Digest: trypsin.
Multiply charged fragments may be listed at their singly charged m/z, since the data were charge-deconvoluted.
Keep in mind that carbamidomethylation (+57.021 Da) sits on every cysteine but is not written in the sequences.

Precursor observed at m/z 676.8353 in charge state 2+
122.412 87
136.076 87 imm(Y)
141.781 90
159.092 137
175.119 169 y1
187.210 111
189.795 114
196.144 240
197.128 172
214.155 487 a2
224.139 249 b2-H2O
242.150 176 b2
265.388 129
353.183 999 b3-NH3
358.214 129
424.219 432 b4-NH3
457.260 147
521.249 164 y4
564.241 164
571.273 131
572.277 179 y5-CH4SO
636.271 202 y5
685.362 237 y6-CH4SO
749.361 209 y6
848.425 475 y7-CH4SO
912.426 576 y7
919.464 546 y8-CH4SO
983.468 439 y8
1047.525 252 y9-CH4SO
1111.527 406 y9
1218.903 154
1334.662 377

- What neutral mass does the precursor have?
  First m/z − 1.00728, then × 2: 1351.656 Da.

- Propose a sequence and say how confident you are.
  * QLQAYLDM[Oxidation]AQR (confidence 99%)